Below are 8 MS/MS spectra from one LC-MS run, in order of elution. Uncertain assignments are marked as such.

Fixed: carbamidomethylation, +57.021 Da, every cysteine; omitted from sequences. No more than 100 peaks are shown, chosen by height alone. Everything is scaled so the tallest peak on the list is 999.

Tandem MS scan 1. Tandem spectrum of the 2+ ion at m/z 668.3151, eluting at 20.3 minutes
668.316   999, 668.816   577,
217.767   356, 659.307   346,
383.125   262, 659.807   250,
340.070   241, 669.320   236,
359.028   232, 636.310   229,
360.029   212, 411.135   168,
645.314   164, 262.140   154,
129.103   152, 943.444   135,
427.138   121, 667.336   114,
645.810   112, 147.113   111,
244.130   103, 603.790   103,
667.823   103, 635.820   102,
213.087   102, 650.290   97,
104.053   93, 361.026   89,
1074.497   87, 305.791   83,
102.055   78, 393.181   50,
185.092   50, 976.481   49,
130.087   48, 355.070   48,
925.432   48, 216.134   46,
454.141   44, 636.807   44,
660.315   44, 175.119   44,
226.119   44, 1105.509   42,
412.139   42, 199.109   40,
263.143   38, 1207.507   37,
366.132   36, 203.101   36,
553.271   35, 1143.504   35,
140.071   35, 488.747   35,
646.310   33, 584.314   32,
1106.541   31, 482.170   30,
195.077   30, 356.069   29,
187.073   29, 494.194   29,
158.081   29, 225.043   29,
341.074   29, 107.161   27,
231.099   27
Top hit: ETEGLRQEMS[Formyl]K
Assignment confidence: 0.90
Precursor error: +1.5 ppm
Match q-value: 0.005
Residues whose order the peaks leave open: G4-R6, Q7-E8
Identified fragments:
m/z 102.055: a1
m/z 104.053: imm(M)
m/z 129.103: y1-H2O
m/z 130.087: y1-NH3
m/z 147.113: y1
m/z 203.101: a2
m/z 213.087: b2-H2O
m/z 231.099: b2
m/z 244.130: y2-H2O
m/z 262.140: y2
m/z 263.143: y2 iso1
m/z 393.181: y3
m/z 488.747: y8^2+
m/z 553.271: y9^2+
m/z 603.790: y10^2+
m/z 650.290: y5
m/z 659.307: prec-H2O^2+
m/z 659.807: prec-H2O^2+ iso1
m/z 668.316: prec^2+
m/z 668.816: prec^2+ iso1
m/z 669.320: prec^2+ iso2
m/z 925.432: b8-H2O
m/z 943.444: b8
m/z 976.481: y8
m/z 1074.497: b9
m/z 1105.509: y9

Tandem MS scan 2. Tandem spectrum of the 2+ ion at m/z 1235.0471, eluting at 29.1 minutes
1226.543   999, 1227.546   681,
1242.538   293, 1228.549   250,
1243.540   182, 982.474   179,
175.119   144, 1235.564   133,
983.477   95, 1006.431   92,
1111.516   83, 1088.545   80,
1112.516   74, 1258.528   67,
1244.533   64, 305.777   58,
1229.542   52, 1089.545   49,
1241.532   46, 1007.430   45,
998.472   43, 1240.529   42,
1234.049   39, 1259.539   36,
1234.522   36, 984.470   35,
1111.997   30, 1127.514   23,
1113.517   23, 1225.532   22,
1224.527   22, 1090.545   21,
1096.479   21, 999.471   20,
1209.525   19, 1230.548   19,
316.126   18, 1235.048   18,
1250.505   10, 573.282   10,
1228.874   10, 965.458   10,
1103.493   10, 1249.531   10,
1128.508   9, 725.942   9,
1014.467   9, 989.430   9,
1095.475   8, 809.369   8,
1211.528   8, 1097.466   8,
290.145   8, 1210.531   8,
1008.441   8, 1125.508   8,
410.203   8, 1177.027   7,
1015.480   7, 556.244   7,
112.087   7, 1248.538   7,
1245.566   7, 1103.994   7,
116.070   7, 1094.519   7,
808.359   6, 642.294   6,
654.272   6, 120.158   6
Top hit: unassigned

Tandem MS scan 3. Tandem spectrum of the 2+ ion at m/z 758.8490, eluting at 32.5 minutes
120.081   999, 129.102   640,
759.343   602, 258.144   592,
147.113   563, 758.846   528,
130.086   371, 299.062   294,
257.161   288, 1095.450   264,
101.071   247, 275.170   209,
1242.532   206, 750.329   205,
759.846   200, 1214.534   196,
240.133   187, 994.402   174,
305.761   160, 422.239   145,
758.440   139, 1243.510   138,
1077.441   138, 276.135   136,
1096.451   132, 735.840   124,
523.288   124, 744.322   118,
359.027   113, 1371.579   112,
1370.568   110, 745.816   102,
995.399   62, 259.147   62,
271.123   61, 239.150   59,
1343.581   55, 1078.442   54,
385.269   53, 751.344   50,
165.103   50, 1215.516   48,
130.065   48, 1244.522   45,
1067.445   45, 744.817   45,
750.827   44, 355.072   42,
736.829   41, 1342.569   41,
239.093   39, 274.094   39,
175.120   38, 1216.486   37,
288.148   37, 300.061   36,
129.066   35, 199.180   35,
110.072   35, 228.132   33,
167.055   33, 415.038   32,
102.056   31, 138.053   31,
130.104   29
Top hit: MREWFS[Formyl]ETFQK
Assignment confidence: 0.85
Precursor error: +1.2 ppm
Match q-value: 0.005
Residues whose order the peaks leave open: M1-R2, E3-F5, S6-E7
Identified fragments:
m/z 101.071: imm(Q)
m/z 102.056: imm(E)
m/z 120.081: imm(F)
m/z 129.102: y1-H2O
m/z 130.086: y1-NH3
m/z 130.104: y1-H2O iso1
m/z 147.113: y1
m/z 257.161: y2-H2O
m/z 258.144: y2-NH3
m/z 259.147: y2-NH3 iso1
m/z 271.123: b2-NH3
m/z 275.170: y2
m/z 276.135: FQ internal
m/z 288.148: b2
m/z 422.239: y3
m/z 523.288: y4
m/z 750.329: b5
m/z 758.846: prec^2+
m/z 759.343: prec^2+ iso1
m/z 759.846: prec^2+ iso2
m/z 994.402: b7
m/z 995.399: b7 iso1
m/z 1077.441: b8-H2O
m/z 1078.442: b8-H2O iso1
m/z 1095.450: b8
m/z 1096.451: b8 iso1
m/z 1242.532: b9
m/z 1370.568: b10
m/z 1371.579: b10 iso1

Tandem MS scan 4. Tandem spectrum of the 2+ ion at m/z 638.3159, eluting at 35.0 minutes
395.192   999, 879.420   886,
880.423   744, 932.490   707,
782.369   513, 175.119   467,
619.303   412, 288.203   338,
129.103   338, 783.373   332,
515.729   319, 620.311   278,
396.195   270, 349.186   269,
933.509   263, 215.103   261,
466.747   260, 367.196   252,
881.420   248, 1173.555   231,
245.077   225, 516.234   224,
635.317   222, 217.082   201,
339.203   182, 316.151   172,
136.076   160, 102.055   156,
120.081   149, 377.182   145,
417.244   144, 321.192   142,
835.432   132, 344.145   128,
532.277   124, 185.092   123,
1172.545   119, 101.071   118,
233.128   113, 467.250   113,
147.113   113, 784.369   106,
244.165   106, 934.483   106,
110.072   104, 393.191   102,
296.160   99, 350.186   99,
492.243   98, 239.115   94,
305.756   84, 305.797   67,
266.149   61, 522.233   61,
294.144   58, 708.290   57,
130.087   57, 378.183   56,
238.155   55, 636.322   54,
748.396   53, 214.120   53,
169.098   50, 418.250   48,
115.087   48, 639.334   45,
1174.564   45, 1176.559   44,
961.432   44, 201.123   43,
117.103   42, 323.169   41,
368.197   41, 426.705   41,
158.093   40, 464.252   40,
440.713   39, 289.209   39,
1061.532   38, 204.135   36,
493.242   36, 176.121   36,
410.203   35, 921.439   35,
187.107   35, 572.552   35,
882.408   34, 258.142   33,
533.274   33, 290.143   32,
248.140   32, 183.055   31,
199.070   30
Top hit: VN[Deamidated]EPSILEMSR
Assignment confidence: 0.99
Precursor error: -0.3 ppm
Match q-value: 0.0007
Residues whose order the peaks leave open: M9-S10
Identified fragments:
m/z 102.055: imm(E)
m/z 158.093: y1-NH3
m/z 175.119: y1
m/z 176.121: y1 iso1
m/z 187.107: a2
m/z 215.103: b2
m/z 316.151: a3
m/z 344.145: b3
m/z 393.191: y3
m/z 466.747: y8^2+
m/z 467.250: y8^2+ iso1
m/z 522.233: y4
m/z 635.317: y5
m/z 636.322: y5 iso1
m/z 748.396: y6
m/z 835.432: y7
m/z 932.490: y8
m/z 1061.532: y9
m/z 1176.559: y10

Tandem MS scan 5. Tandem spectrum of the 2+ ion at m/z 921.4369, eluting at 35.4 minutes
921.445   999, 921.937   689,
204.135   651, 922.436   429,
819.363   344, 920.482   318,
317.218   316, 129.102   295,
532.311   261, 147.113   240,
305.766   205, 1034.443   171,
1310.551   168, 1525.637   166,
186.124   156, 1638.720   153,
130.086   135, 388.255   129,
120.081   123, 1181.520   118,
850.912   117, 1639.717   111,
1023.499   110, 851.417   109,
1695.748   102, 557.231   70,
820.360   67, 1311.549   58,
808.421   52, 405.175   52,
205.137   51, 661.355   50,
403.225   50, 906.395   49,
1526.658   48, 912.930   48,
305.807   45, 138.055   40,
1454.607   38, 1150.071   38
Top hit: [Delta:H(2)C(2)]-DSGRDYVSQFEGSALGK
Assignment confidence: 0.80
Identified fragments:
m/z 120.081: imm(F)
m/z 129.102: y1-H2O
m/z 130.086: y1-NH3
m/z 147.113: y1
m/z 186.124: y2-H2O
m/z 204.135: y2
m/z 205.137: y2 iso1
m/z 317.218: y3
m/z 388.255: y4
m/z 405.175: QFE internal
m/z 532.311: y6
m/z 557.231: b5
m/z 661.355: y7
m/z 808.421: y8
m/z 819.363: b7
m/z 820.360: b7 iso1
m/z 850.912: y16^2+
m/z 851.417: y16^2+ iso1
m/z 906.395: b8
m/z 912.930: prec-NH3^2+
m/z 1023.499: y10
m/z 1034.443: b9
m/z 1181.520: b10
m/z 1310.551: b11
m/z 1311.549: b11 iso1
m/z 1454.607: b13
m/z 1525.637: b14
m/z 1638.720: b15
m/z 1639.717: b15 iso1
m/z 1695.748: b16

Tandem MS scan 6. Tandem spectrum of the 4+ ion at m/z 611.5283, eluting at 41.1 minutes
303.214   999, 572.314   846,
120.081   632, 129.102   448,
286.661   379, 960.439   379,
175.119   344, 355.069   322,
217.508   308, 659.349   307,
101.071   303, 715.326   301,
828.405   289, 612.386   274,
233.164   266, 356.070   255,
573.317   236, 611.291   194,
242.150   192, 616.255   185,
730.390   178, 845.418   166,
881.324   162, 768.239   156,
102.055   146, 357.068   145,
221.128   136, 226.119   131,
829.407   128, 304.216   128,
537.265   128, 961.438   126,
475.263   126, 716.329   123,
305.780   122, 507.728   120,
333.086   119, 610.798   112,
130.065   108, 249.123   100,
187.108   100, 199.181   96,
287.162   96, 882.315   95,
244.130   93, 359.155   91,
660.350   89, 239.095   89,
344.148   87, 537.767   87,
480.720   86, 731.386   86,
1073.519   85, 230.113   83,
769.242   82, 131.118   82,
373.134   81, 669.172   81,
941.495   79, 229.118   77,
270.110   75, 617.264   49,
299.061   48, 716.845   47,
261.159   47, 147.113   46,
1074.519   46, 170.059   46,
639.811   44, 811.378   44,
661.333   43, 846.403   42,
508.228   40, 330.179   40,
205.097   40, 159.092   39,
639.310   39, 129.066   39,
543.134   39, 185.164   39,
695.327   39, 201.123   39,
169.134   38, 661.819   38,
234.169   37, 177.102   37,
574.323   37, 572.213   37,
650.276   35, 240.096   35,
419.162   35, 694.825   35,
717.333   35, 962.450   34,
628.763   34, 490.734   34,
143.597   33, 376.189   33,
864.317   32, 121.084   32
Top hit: DKDQEVLLQTFLDDASPGDKR with an iron(III) ion in place of three protons (+52.911 Da) (unlocalised)
Assignment confidence: 0.90
Identified fragments:
m/z 101.071: imm(Q)
m/z 120.081: imm(F)
m/z 121.084: imm(F) iso1
m/z 143.597: y2-NH3^2+
m/z 159.092: y4^3+
m/z 175.119: y1
m/z 201.123: LD-CO internal
m/z 221.128: TF-CO internal
m/z 226.119: b2-H2O
m/z 229.118: LD internal
m/z 230.113: QT internal
m/z 233.164: FL-CO internal
m/z 234.169: FL-CO internal iso1
m/z 242.150: LQ internal
m/z 244.130: b2
m/z 249.123: TF internal
m/z 261.159: FL internal
m/z 270.110: PGD internal
m/z 286.661: y5^2+
m/z 287.162: y5^2+ iso1
m/z 303.214: y2
m/z 304.216: y2 iso1
m/z 330.179: y6^2+
m/z 344.148: LDD internal
m/z 359.155: b3
m/z 376.189: FLD internal
m/z 475.263: y4
m/z 480.720: y9^2+
m/z 537.265: y10^2+
m/z 537.767: y10^2+ iso1
m/z 572.314: y5
m/z 573.317: y5 iso1
m/z 574.323: y5 iso2
m/z 659.349: y6
m/z 660.350: y6 iso1
m/z 661.333: y12^2+
m/z 669.172: b5
m/z 716.845: y13-NH3^2+
m/z 730.390: y7
m/z 768.239: b6
m/z 769.242: b6 iso1
m/z 845.418: y8
m/z 881.324: b7
m/z 960.439: y9
m/z 961.438: y9 iso1
m/z 962.450: y9 iso2
m/z 1073.519: y10
m/z 1074.519: y10 iso1

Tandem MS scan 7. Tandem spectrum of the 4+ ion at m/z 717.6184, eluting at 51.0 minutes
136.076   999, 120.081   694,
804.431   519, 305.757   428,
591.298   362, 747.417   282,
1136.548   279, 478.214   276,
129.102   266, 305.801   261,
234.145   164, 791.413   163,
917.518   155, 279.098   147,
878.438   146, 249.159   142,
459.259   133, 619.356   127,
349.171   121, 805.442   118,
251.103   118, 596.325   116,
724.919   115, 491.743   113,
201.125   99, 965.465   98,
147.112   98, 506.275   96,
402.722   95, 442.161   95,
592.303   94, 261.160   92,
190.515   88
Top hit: SRVYLQGLIDCYLFGNSSTVLEDSK as its M+3 isotope
Assignment confidence: 0.90
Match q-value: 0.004
Residues whose order the peaks leave open: S1-Y4, I9-F14, G15-N16, T19-V20
Identified fragments:
m/z 120.081: imm(F)
m/z 129.102: y1-H2O
m/z 136.076: imm(Y)
m/z 147.112: y1
m/z 201.125: TV internal
m/z 234.145: y2
m/z 261.160: LF internal
m/z 349.171: y3
m/z 402.722: b7^2+
m/z 459.259: b8^2+
m/z 478.214: y4
m/z 506.275: b4
m/z 591.298: y5
m/z 592.303: y5 iso1
m/z 619.356: b5
m/z 747.417: b6
m/z 791.413: y7
m/z 804.431: b7
m/z 878.438: y8
m/z 917.518: b8
m/z 965.465: y9
m/z 1136.548: y11

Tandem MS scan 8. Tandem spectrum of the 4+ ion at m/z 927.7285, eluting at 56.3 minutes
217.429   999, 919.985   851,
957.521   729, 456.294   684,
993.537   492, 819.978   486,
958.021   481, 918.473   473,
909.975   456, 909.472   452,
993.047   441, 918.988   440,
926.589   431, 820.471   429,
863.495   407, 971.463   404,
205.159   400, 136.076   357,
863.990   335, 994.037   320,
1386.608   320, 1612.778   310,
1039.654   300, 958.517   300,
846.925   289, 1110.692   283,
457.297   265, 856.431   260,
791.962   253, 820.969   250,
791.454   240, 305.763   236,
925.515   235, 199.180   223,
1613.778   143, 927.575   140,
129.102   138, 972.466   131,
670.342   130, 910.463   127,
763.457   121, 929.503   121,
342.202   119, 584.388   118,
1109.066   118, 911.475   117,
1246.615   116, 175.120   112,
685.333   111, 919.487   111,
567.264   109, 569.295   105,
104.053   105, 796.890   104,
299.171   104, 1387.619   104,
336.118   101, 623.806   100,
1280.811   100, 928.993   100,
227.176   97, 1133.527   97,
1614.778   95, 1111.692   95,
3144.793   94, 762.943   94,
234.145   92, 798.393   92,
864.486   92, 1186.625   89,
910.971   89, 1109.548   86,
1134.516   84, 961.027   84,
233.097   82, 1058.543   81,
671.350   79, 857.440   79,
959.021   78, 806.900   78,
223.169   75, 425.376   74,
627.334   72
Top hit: GRDGAIDLGYDLLMTMAGMSGGPM[Oxidation]GLAISAALKPALR as its M+1 isotope
Assignment confidence: 0.85
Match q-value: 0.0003
Residues whose order the peaks leave open: G1-D7, L8-D11, L13-M14, G18-M19, P23-M24, G25-L26, I28-L32, P34-L36
Identified fragments:
m/z 104.053: imm(M)
m/z 136.076: imm(Y)
m/z 175.120: y1
m/z 199.180: LL-CO internal
m/z 227.176: LL internal
m/z 233.097: MT internal
m/z 336.118: GYD internal
m/z 342.202: IDL internal
m/z 456.294: y4
m/z 457.297: y4 iso1
m/z 567.264: b11^2+
m/z 584.388: y5
m/z 623.806: b12^2+
m/z 685.333: b7
m/z 762.943: y15^2+
m/z 791.454: y16^2+
m/z 791.962: y16^2+ iso1
m/z 819.978: y17^2+
m/z 863.495: y18^2+
m/z 863.990: y18^2+ iso1
m/z 864.486: y18^2+ iso2
m/z 911.475: prec-CH4SO^4+
m/z 919.985: y19-H2O^2+
m/z 957.521: y20^2+
m/z 958.021: y20^2+ iso1
m/z 958.517: y20^2+ iso2
m/z 959.021: y20^2+ iso3
m/z 993.047: y21^2+
m/z 1039.654: y10
m/z 1058.543: y22^2+
m/z 1109.066: y23^2+
m/z 1110.692: y11
m/z 1111.692: y11 iso1
m/z 1133.527: b11
m/z 1246.615: b12
m/z 1280.811: y13

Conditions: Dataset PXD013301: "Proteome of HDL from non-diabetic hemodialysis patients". Material from Homo sapiens was analysed. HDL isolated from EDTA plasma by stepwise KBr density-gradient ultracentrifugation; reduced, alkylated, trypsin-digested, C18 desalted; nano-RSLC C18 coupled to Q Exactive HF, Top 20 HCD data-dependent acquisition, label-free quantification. The sample: material: HDL from plasma; clinical group: healthy control (potential kidney donor). Peptides were generated by digestion with trypsin.